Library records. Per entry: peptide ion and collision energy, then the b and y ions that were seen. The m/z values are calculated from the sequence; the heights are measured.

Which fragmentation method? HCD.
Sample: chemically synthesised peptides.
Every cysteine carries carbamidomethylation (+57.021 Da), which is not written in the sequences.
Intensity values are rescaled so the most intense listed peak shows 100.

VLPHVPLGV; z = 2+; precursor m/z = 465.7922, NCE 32
118.086	84	y1
175.108	100	y2
213.160	59	b2
310.213	9	b3
322.200	7	b6(2+)
385.245	78	y4
447.271	51	b4
484.313	24	y5
546.340	90	b5
643.393	19	b6
718.425	90	y7
756.477	23	b7
813.498	15	b8

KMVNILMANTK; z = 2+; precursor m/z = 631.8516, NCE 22
677.365	100	y6
904.492	50	y8
1003.560	100	y9
1134.601	100	y10

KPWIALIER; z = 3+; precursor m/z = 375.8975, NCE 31
175.119	52	y1
209.126	11	y3(2+)
226.155	25	b2
304.162	54	y2
412.234	19	b3
417.246	100	y3
525.318	45	b4
530.330	57	y4
596.355	44	b5
601.367	23	y5
709.440	11	b6
714.451	1	y6

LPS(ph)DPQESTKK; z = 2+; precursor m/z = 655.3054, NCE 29
147.113	17	y1
211.144	22	b2
275.208	6	y2
376.255	5	y3
378.142	8	b3
409.224	34	y7(2+)
463.287	19	y4
466.738	7	y8(2+)
493.169	51	b4
592.330	11	y5
598.763	37	y10(2+)
720.389	4	y6
817.441	100	y7
847.323	5	b7
932.468	27	y8
1099.467	21	y9
1163.498	6	b10

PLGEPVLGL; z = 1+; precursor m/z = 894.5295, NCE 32
132.102	2	y1
189.123	3	y2
211.144	21	b2
268.166	19	b3
302.207	22	y3
397.208	100	b4
401.276	2	y4
494.261	16	b5
498.329	79	y5
593.329	35	b6
627.371	1	y6
706.413	27	b7
763.435	8	b8

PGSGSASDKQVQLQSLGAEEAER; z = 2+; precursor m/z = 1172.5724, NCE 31
155.081	3	b2
175.119	52	y1
242.114	8	b3
299.135	8	b4
304.162	13	y2
375.199	29	y3
386.167	13	b5
457.204	12	b6
504.241	28	y4
544.236	16	b7
633.284	28	y5
659.263	100	b8
704.321	20	y6
761.342	88	y7
787.358	60	b9
843.444	13	y15(2+)
874.427	32	y8
915.417	43	b10
944.474	12	y17(2+)
961.458	93	y9
979.993	7	y18(2+)
1014.485	61	b11
1023.509	9	y19(2+)
1052.019	9	y20(2+)
1089.517	69	y10
1095.535	13	y21(2+)
1124.046	20	y22(2+)
1142.544	37	b12
1202.601	76	y11
1255.628	28	b13
1330.660	95	y12
1383.686	20	b14
1429.728	57	y13
1557.787	57	y14
1583.802	11	b16
1685.882	36	y15
1711.861	7	b18
1800.909	8	y16
1887.941	7	y17